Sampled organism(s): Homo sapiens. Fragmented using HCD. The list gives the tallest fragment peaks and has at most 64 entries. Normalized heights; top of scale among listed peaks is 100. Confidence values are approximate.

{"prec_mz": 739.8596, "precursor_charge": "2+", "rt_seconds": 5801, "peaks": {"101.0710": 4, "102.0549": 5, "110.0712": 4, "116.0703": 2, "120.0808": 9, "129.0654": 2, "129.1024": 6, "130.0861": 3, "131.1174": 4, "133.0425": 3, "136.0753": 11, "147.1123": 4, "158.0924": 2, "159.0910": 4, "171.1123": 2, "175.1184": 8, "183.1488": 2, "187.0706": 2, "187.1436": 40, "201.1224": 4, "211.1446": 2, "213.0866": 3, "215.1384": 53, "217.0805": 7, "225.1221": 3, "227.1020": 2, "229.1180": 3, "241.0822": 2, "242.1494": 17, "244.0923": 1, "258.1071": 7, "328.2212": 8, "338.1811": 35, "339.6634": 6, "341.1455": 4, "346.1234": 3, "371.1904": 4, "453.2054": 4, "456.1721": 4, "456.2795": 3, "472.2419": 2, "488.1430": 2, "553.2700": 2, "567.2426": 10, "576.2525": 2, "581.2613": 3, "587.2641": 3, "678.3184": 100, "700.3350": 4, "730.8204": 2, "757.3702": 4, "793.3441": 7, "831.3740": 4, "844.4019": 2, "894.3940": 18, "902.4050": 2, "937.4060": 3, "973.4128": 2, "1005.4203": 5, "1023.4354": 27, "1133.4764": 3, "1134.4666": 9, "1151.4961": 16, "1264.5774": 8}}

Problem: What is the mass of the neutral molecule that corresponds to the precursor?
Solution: That works out to 1477.705 Da: (m/z − 1.00728) × 2.

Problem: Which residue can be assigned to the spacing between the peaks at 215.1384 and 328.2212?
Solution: gap=113.0828; residue=leucine or isoleucine (L/I); residue mass=113.0841

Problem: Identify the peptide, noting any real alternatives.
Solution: TLIQETDPGADYR
Assignment confidence: 99%

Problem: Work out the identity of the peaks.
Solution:
- y1, 175.1184
- y2, 338.1811
- y3, 453.2054
- y5, 581.2613
- y6, 678.3184
- y6²⁺, 339.6634
- y7, 793.3441
- y8, 894.3940
- y9, 1023.4354
- y10, 1151.4961
- y10²⁺, 576.2525
- y11, 1264.5774
- b2, 215.1384
- b3, 328.2212
- b4, 456.2795
- y1-NH3, 158.0924
- y9-H2O, 1005.4203
- y10-H2O, 1133.4764
- y10-NH3, 1134.4666
- y10-H2O²⁺, 567.2426
- a2, 187.1436
- int GA, 129.0654
- int AD, 187.0706
- int DP, 213.0866
- int TD, 217.0805
- int IQ, 242.1494
- int GAD, 244.0923
- int QE, 258.1071
- int DPGA, 341.1455
- int ETD, 346.1234
- int IQE, 371.1904
- int IQET, 472.2419
- imm(Q), 101.0710
- imm(E), 102.0549
- imm(Y), 136.0753

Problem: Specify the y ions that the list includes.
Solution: y1, y2, y3, y5, y6, y7, y8, y9, y10 and y11.

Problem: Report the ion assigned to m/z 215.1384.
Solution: Peak at m/z 215.1384, assigned b2: the first 2 residues (TL), charge 1+.

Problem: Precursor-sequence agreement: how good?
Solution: The calculated m/z is 739.8597, so the error is -0.2 ppm.